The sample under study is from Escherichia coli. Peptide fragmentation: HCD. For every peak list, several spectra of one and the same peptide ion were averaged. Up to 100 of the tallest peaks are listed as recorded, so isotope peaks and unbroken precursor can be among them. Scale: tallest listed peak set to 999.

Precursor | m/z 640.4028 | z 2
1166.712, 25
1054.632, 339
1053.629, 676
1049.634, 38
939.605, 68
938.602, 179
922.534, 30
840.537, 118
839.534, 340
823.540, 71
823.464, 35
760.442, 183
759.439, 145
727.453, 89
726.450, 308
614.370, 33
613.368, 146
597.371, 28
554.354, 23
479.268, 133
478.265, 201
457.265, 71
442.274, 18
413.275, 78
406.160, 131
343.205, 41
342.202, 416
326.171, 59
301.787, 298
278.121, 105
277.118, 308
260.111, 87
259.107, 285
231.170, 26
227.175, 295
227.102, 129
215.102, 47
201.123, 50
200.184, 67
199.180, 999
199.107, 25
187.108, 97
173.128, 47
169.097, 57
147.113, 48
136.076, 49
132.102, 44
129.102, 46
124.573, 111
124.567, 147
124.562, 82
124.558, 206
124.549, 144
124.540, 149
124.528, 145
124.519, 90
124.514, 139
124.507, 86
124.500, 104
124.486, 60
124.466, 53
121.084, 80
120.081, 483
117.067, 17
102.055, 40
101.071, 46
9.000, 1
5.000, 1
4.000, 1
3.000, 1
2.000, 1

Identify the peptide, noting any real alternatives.
  LIDVLLRPEVL: almost certain, 99%

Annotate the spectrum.
132.102 → y1
231.170 → y2
457.265 → y4
613.368 → y5
726.450 → y6
839.534 → y7
938.602 → y8
1053.629 → y9
1166.712 → y10
227.175 → b2
342.202 → b3
554.354 → b5
823.540 → b7
1049.634 → b9
199.180 → a2
187.108 → DV-CO internal
199.107 → PE-CO internal
215.102 → DV internal
227.102 → PE internal
326.171 → PEV internal
102.055 → imm E
200.184 → a2 iso1
343.205 → b3 iso1
614.370 → y5 iso1
727.453 → y6 iso1
840.537 → y7 iso1
939.605 → y8 iso1
1054.632 → y9 iso1

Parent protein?
Bifunctional glutathionylspermidine synthetase/amidase (gss, P0AES0), residues 475 to 485.

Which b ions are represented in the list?
b2, b3, b5, b7 and b9.

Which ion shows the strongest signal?
m/z 199.180 is due to a2, that is, the first 2 residues (LI), charge 1+, minus CO.